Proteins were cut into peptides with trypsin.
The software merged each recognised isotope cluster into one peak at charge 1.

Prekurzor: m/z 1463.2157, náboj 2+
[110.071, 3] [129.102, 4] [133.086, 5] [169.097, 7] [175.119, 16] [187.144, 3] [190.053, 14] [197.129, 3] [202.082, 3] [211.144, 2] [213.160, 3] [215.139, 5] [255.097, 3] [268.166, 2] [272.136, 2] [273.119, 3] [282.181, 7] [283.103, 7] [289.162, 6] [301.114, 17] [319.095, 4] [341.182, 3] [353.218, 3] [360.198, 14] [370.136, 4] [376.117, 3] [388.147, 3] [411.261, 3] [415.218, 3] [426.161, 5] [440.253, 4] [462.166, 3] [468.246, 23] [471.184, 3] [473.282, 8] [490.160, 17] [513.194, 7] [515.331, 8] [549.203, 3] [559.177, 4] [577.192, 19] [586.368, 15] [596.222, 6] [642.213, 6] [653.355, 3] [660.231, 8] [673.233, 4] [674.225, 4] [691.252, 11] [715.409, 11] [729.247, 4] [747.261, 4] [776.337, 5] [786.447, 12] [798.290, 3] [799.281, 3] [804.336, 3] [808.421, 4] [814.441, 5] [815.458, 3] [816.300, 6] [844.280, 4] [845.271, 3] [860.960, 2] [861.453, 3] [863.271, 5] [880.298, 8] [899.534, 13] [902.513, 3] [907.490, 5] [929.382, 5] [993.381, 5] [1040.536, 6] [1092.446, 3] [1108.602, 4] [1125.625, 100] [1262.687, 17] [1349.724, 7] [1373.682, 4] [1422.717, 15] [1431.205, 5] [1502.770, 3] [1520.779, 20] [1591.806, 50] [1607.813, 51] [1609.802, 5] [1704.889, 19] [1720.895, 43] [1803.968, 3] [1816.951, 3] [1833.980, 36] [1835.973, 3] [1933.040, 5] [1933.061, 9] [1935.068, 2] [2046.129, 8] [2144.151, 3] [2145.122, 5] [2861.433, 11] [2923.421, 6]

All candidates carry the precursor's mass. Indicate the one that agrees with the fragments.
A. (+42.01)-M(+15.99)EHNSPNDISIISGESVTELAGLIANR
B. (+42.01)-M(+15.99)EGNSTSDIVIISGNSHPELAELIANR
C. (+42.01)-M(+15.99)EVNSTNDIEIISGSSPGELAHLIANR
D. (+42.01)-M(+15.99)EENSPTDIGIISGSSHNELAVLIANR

Chosen: B ((+42.01)-M(+15.99)EGNSTSDIVIISGNSHPELAELIANR).

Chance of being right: 0.99
Peaks accounted for: 110.071 -> immonium H | 175.119 -> y1 | 190.053 -> b1 | 202.082 -> internal-NS | 213.160 -> internal-IV | 255.097 -> b2-64 | 272.136 -> y2-17 | 283.103 -> internal-EGN-18 | 289.162 -> y2 | 301.114 -> internal-EGN | 319.095 -> b2 | 360.198 -> y3 | 376.117 -> b3 | 388.147 -> internal-EGNS | 415.218 -> internal-SDIV | 426.161 -> b4-64 | 462.166 -> a4 | 473.282 -> y4 | 490.160 -> b4 | 513.194 -> b5-64 | 559.177 -> b5-18 | 577.192 -> b5 | 586.368 -> y5 | 660.231 -> b6-18 | 715.409 -> y6 | 747.261 -> b7-18 | 786.447 -> y7 | 816.300 -> b8-64 | 863.271 -> b8-17 | 880.298 -> b8 | 899.534 -> y8 | 929.382 -> b9-64 | 993.381 -> b9 | 1092.446 -> b10 | 1108.602 -> y10-17 | 1125.625 -> y10 | 1262.687 -> y11 | 1349.724 -> y12 | 1502.770 -> y14-18 | 1520.779 -> y14 | 1607.813 -> y15 | 1720.895 -> y16 | 1816.951 -> y17-17 | 1833.980 -> y17 | 1933.040 -> y18 | 2046.129 -> y19 | 2144.151 -> y20-17